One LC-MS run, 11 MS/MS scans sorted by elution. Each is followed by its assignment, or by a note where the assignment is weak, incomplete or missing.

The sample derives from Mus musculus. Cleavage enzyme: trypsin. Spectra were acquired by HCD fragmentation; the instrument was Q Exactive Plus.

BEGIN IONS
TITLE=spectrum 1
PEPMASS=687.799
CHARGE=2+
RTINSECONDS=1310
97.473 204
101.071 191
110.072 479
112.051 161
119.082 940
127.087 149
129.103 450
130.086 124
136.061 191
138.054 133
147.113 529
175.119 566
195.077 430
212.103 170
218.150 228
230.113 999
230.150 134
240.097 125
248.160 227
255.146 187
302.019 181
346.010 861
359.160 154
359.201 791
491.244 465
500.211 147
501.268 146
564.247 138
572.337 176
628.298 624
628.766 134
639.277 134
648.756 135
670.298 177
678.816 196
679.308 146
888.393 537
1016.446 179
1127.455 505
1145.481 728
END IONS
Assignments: {"y1 +K": 147.11, "y2 +T": 248.16, "y4 +NE": 491.24, "y5 +H": 628.30, "y8 +Q[Deamidated]C[Carbamidomethyl]V": 1016.45, "y9 +E": 1145.48, "b2 +TQ": 230.11, "b3 +E": 359.16, "b9": 1127.46, "y1-H2O": 129.10, "y1-NH3": 130.09, "y2-H2O": 230.15, "y8-NH3^2": 500.21, "y9-H2O^2": 564.25, "y10-NH3^2": 628.77, "b2-H2O": 212.10, "Q immonium": 101.07, "H immonium": 110.07}
Match: TQEQ[Deamidated]C[Carbamidomethyl]VHNETK, low, 40%
Measured neutral mass: 1373.583 Da

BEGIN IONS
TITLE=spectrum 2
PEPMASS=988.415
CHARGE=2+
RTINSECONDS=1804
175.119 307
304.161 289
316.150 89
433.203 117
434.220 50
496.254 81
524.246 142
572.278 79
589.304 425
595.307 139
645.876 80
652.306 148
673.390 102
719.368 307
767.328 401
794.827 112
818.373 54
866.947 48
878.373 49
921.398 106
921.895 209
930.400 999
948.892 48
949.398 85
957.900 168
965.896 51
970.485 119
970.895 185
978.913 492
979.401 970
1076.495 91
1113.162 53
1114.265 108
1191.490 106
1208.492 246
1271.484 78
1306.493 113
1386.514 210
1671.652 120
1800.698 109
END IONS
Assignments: {"y1 +R": 175.12, "y2 +E": 304.16, "y3 +E": 433.20, "y4 +R": 589.30, "y6 +ND": 818.37, "y9 +TC[Carbamidomethyl]E": 1208.49, "y12^2 +HQD": 794.83, "y15^2 +SLA": 930.40, "b3 +DSL": 316.15, "b5 +AH": 524.25, "b6 +Q": 652.31, "b7 +D": 767.33, "b11": 1271.48, "b12 +D": 1386.51, "b14 +RE": 1671.65, "b15 +E": 1800.70, "y4-NH3": 572.28, "y10-NH3": 1306.49, "y14-NH3^2": 878.37, "y15-H2O^2": 921.40, "y15-NH3^2": 921.90, "a5": 496.25, "parent-H2O^2": 978.91, "parent-NH3^2": 979.40}
Match: DSLAHQDTC[Carbamidomethyl]ENDREER as its M+1 isotope, high, 99%
Modified residues: carbamidomethylation on C9 | Chemical formula: C75H119N27O34S | Cleavages seen: 12 of 15 | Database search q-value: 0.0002 | Protein's organism: Mus musculus | Measured neutral mass: 1974.815 Da (M+1 peak)

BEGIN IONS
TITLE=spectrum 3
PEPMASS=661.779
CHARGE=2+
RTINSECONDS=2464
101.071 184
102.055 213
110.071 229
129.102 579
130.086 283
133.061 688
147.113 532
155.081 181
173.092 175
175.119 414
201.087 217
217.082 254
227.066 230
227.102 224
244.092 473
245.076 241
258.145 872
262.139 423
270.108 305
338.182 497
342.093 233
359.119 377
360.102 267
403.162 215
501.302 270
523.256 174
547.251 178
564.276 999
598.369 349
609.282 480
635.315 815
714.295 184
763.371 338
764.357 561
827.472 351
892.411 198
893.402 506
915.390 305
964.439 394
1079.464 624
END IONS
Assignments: {"y1 +R": 175.12, "y2 +Y": 338.18, "y4 +PE": 564.28, "y5 +A": 635.32, "y6 +Q[Deamidated]": 764.36, "y7 +E": 893.40, "y8 +A": 964.44, "y9 +D": 1079.46, "b2 +DQ": 244.09, "b3 +D": 359.12, "y4-NH3": 547.25, "b2-NH3": 227.07, "b3-NH3": 342.09, "AE-CO internal": 173.09, "AE internal": 201.09, "PE internal": 227.10, "Q immonium": 101.07, "E immonium": 102.06}
Match: DQDAEQ[Deamidated]APEYR, high, 98%
Modified residues: deamidation on Q6 | Chemical formula: C54H79N15O24 | Cleavages seen: 8 of 10 | Protein's organism: Mus musculus | Measured neutral mass: 1321.543 Da

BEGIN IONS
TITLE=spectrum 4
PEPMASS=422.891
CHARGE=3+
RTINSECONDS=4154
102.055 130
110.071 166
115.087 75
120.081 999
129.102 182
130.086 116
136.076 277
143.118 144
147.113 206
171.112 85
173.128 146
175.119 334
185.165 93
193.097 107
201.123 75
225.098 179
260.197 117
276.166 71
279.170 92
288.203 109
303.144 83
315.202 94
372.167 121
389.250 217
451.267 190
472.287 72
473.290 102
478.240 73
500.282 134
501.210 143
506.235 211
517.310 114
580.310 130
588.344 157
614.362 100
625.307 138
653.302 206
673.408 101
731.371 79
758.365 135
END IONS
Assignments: {"y1 +R": 175.12, "y2 +T": 276.17, "y3 +L": 389.25, "y4 +Q": 517.31, "y5 +P": 614.36, "b3 +[Carbamidomethyl]-YRE": 506.24, "b4 +F": 653.30, "y4-NH3": 500.28, "a1": 193.10, "a3": 478.24, "a4": 625.31, "E immonium": 102.06, "F immonium": 120.08, "Y immonium": 136.08}
Match: [Carbamidomethyl]-YREFPQLTR, low, 45%; else YRE[Carbamidomethyl]FPQLTR, very low, 25%
Measured neutral mass: 1265.651 Da

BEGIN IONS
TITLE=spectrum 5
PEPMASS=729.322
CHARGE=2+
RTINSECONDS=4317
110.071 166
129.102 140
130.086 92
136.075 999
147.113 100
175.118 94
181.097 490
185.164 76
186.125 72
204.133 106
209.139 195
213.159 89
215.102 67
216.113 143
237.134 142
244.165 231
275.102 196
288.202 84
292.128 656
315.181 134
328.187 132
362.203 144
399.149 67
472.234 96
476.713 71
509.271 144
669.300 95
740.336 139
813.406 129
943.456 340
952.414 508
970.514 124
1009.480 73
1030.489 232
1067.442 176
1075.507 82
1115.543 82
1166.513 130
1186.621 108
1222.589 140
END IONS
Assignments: no ion series assigned
Match: none found
Measured neutral mass: 1456.629 Da

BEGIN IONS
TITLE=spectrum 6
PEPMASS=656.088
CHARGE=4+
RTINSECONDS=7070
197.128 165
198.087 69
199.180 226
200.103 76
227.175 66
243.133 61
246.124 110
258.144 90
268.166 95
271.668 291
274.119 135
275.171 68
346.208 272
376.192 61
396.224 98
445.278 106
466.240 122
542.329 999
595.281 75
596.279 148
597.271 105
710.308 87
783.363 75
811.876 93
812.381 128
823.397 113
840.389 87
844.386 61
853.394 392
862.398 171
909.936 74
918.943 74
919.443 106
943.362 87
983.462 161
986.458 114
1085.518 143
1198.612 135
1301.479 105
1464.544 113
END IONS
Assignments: {"y2 +QK": 275.17, "y3 +A": 346.21, "y4 +V": 445.28, "y5 +P": 542.33, "y5^2": 271.67, "b5": 466.24, "b6 +E": 595.28, "b7 +D": 710.31, "b8 +I": 823.40, "b9 +Y": 986.46, "b10 +V": 1085.52, "b11 +L": 1198.61, "b14^2 +HDN[Deamidated]": 783.36, "b15^2 +G": 811.88, "b16^2 +T": 862.40, "b17^2 +L": 918.94, "b18^2 +E": 983.46, "y2-NH3": 258.14, "b3-H2O": 198.09, "b16-H2O^2": 853.39, "b17-H2O^2": 909.94, "PV internal": 197.13, "AQ internal": 200.10, "LE internal": 243.13, "PVA internal": 268.17, "PVAQ internal": 396.22, "b6 iso1": 596.28, "b15^2 iso1": 812.38, "b17^2 iso1": 919.44}
Match: GSALHEDIYVLHDN[Deamidated]GTLEIPVAQK as its M+1 isotope, fairly high, 90%
Modified residues: deamidation on N14 | Chemical formula: C116H182N30O39 | Cleavages seen: 16 of 23 | Protein's organism: Mus musculus | Measured neutral mass: 2620.323 Da (M+1 peak)

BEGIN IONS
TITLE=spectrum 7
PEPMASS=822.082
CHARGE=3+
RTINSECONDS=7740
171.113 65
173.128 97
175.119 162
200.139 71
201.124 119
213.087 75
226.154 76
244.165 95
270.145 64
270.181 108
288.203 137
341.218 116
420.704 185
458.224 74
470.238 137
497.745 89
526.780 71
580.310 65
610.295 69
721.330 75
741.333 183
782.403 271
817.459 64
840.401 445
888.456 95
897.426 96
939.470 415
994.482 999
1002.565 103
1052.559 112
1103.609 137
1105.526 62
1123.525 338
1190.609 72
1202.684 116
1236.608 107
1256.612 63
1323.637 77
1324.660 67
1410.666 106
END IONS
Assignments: {"y1 +R": 175.12, "y2 +I": 288.20, "y4 +YE": 580.31, "y6 +TT": 782.40, "y7 +N[Deamidated]": 897.43, "y8 +P": 994.48, "y8^2": 497.75, "y9 +E": 1123.53, "y10 +L": 1236.61, "y11 +S": 1323.64, "y12 +S": 1410.67, "b6": 610.30, "b7 +M": 741.33, "b8 +V": 840.40, "b8^2": 420.70, "b9 +V": 939.47, "b9^2": 470.24, "b10 +L": 1052.56, "b10^2": 526.78, "LS-CO internal": 173.13, "LS internal": 201.12, "PN[Deamidated] internal": 213.09}
Match: SHGVQTMVVLSSLEPN[Deamidated]TTYEIR as its M+2 isotope, fairly high, 90%
Modified residues: deamidation on N16 | Chemical formula: C106H172N28O37S | Cleavages seen: 14 of 21 | Protein's organism: Mus musculus | Measured neutral mass: 2463.224 Da (M+2 peak)

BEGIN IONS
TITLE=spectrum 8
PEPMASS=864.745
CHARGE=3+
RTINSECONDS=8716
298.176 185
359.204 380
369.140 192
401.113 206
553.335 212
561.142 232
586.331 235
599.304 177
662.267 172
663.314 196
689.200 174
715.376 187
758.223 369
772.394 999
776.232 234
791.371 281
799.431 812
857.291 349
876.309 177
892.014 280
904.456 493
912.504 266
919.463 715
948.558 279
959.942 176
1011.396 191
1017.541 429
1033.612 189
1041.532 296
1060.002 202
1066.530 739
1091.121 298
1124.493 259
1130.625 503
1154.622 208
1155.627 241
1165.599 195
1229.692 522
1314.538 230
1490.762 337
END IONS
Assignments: {"y3 +PSR": 359.20, "y5 +NL": 586.33, "y6 +E": 715.38, "y7 +G": 772.39, "y8 +F": 919.46, "y9 +F": 1066.53, "y10 +V": 1165.60, "y13 +PDI": 1490.76, "b3 +C[Pyro-carbamidomethyl]EQ": 401.11, "b4 +C[Carbamidomethyl]": 561.14, "b5 +Q": 689.20, "b6 +S": 776.23, "b11": 1314.54, "b6-H2O": 758.22, "b7-H2O": 857.29, "LPS internal": 298.18}
Match: C[Pyro-carbamidomethyl]EQC[Carbamidomethyl]QSVVKPDIVFFGENLPSR, medium, 70%
Measured neutral mass: 2591.213 Da

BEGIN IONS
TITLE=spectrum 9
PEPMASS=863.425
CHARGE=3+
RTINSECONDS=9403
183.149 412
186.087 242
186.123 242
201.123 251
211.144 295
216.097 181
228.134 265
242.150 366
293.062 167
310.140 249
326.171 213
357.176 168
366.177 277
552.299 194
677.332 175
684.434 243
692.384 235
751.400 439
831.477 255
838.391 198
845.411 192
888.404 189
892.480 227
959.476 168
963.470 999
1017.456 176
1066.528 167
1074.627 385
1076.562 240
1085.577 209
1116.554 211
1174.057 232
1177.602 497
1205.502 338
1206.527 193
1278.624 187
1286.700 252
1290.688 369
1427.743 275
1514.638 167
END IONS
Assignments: {"y4": 552.30, "y8": 963.47, "y9 +L": 1076.56, "y10 +T": 1177.60, "y11 +L": 1290.69, "y12 +H": 1427.74, "b2 +LQ": 242.15, "b3 +D": 357.18}
Match: LQDTTFSFGYHLTLPQADMVFR as its M+1 isotope, fairly high, 90%
Modified residues: none | Chemical formula: C119H175N29O34S | Cleavages seen: 8 of 21 | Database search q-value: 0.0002 | Protein's organism: Mus musculus | Measured neutral mass: 2587.253 Da (M+1 peak)

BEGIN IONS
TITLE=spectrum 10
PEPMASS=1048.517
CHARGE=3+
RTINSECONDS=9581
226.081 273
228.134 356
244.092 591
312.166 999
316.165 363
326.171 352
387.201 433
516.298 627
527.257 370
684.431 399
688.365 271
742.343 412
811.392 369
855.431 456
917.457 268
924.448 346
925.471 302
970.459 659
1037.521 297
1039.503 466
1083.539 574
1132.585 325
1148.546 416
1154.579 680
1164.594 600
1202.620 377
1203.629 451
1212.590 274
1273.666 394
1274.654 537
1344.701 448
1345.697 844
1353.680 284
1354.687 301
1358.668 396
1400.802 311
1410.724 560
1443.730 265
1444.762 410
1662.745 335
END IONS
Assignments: {"y4": 527.26, "y6 +SQ": 742.34, "y7 +L": 855.43, "y8 +D": 970.46, "y9 +L": 1083.54, "y10 +A": 1154.58, "y12 +GF": 1358.67, "y15 +GSC[Carbamidomethyl]": 1662.75, "b2 +EN": 244.09, "b10": 1164.59, "b2-H2O": 226.08}
Match: ENLDTLEHLVTTLGSC[Carbamidomethyl]GFALDLSQHQDK as its M+2 isotope, fairly high, 90%
Modified residues: carbamidomethylation on C16 | Chemical formula: C134H213N37O48S | Cleavages seen: 10 of 27 | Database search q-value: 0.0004 | Protein's organism: Mus musculus | Measured neutral mass: 3142.529 Da (M+2 peak)

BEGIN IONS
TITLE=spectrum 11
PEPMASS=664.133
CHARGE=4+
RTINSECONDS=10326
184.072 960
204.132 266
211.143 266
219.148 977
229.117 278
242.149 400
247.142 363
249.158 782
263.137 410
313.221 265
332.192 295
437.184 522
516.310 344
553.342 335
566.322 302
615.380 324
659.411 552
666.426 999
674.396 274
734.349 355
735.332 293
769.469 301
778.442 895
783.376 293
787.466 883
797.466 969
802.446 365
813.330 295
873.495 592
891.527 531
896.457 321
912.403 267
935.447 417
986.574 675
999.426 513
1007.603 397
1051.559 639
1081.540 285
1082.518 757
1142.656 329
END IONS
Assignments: {"y2 +GK": 204.13, "y7": 659.41, "y9 +GA": 787.47, "b5": 553.34, "b6 +L": 666.43, "b7 +M": 797.47, "b9 +PL": 1007.60, "a7": 769.47, "ALG internal": 242.15}
Match: VRPTVLMPLWNVAGFALGAGTALLGK as its M+1 isotope, fairly high, 85%
Modified residues: none | Chemical formula: C124H202N32O30S | Cleavages seen: 7 of 25 | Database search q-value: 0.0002 | Protein's organism: Mus musculus | Measured neutral mass: 2652.503 Da (M+1 peak)